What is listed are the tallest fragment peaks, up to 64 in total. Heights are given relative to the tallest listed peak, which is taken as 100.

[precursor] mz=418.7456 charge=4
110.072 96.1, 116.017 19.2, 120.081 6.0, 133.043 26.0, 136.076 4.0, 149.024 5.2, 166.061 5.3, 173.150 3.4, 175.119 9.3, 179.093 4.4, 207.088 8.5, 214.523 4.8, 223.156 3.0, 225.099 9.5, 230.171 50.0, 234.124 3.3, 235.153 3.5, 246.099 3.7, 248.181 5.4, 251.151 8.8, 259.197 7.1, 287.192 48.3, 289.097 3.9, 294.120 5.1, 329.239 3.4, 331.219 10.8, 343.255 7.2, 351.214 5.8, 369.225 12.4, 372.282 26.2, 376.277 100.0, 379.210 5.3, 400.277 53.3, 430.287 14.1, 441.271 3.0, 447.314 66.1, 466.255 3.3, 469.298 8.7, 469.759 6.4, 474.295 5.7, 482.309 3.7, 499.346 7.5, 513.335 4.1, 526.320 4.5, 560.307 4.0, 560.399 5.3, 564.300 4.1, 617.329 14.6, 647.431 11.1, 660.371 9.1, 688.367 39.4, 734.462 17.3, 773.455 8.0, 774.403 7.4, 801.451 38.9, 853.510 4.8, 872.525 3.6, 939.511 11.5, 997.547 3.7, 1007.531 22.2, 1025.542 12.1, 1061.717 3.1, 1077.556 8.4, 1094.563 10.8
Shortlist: {"[TMT6plex]-GLC[Carbamidomethyl]GAIHSSIAK[TMT6plex]": "99%"}
PTMs: a TMT 6/10/11-plex tag on the N-terminus, carbamidomethylation on C3 and a TMT 6/10/11-plex tag on K12 | Elemental formula: C67[13C]8H128N18[15N]2O20S | Theoretical neutral mass: 1670.9544 Da | Intensity explained: 78% | Bond coverage: 11 of 11 | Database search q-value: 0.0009 | Measured neutral mass: 1670.953 Da | Residues whose order the peaks leave open: none
Ions assigned: y1+ (376.277), y2+ (447.314), y3+ (560.399), y4+ (647.431), y5+ (734.462), b1+ (287.192), b2+ (400.277), b3+ (560.307), b4+ (617.329), b5+ (688.367), b6+ (801.451), b7++ (469.759), b8+ (1025.542), y2-NH3+ (430.287), y6-H2O+ (853.510), b8-H2O+ (1007.531), b9-H2O+ (1094.563), a1+ (259.197), a2+ (372.282), a5+ (660.371), a6+ (773.455), a8+ (997.547), internal HS-H2O (207.088), internal IH-CO (223.156), internal HS (225.099), internal IH (251.151), internal C[Carbamidomethyl]GA (289.097), internal GAIH (379.210), immonium H (110.072), immonium C(cam) (133.043), whole tag (230.171)

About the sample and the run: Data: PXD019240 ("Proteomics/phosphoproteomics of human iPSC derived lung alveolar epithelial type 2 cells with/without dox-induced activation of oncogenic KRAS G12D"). The sample was obtained from Homo sapiens. Sample details: strain: iPSC line with NKX2-1 GFP and SFTPC tdTomato reporters; material: iPSC-derived alveolar epithelial type 2 cells; genotype: doxycycline-inducible KRAS G12D in AAVS1; extract: whole proteome; tmt mix: doxycycline vs vehicle. Proteolytic enzyme: trypsin. The instrument in this experiment was Q Exactive HF-X. The peak lists were processed by MaxQuant, which moves fragments of known charge to their 1+ m/z.